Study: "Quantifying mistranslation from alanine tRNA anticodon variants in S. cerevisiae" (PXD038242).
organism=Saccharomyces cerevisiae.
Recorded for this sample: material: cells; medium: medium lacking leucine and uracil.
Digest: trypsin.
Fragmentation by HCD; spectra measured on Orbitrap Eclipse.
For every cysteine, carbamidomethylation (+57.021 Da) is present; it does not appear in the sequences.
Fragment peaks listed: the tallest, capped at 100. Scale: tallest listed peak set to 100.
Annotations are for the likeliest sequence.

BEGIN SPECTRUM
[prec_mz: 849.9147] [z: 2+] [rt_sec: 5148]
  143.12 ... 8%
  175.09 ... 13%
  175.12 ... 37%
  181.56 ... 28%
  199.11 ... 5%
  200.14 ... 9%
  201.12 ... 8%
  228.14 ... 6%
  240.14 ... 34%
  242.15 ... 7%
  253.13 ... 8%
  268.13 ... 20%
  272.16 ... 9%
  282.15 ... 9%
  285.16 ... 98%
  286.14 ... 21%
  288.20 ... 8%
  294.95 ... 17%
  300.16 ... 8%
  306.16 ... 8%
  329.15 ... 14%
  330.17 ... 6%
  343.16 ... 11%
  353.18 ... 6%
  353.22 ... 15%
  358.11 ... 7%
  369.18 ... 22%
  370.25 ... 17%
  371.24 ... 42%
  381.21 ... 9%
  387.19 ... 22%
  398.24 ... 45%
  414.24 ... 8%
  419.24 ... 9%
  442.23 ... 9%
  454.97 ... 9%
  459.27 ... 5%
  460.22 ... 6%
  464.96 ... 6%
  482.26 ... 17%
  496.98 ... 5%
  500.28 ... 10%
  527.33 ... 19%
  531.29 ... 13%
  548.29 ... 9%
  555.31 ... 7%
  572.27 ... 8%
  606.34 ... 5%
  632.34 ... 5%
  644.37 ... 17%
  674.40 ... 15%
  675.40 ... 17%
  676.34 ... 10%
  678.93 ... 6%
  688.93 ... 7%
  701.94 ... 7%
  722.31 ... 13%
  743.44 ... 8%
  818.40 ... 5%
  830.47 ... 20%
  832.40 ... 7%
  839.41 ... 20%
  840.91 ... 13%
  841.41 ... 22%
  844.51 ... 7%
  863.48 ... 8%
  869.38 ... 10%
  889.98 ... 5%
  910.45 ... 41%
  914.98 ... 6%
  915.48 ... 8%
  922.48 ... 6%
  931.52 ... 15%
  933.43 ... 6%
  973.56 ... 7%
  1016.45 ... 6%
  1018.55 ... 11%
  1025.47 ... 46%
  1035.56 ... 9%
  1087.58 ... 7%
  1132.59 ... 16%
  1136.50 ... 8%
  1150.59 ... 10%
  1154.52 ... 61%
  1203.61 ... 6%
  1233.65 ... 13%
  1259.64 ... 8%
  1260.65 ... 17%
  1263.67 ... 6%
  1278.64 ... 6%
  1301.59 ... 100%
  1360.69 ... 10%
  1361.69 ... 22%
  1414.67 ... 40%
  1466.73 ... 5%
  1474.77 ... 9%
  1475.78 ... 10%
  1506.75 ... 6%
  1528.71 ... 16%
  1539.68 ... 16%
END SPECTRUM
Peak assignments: 175.12 -> y1 | 306.16 -> y2 | 419.24 -> y3 | 548.29 -> y4 | 676.34 -> y5 | 839.41 -> y6 | 910.45 -> y7 | 1025.47 -> y8 | 1154.52 -> y9 | 1301.59 -> y10 | 1414.67 -> y11 | 1528.71 -> y12 | 285.16 -> b2 | 398.24 -> b3 | 1136.50 -> y9-H2O | 268.13 -> b2-NH3 | 381.21 -> b3-NH3 | 143.12 -> a1 | 370.25 -> a3 | 840.91 -> precursor-H2O^2 | 200.14 -> internal-NI-CO | 228.14 -> internal-NI | 841.41 -> precursor-H2O^2 isotope
Interpretation: K[+42.0106]NIFEDAYQEIMR - high
Theoretical neutral mass: 1697.8083 Da
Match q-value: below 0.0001
Source protein: E3 ubiquitin-protein ligase RSP5 (RSP5, P39940)
Protein positions: 462-474
Precursor neutral mass: 1697.815 Da
Order not shown by the fragments: none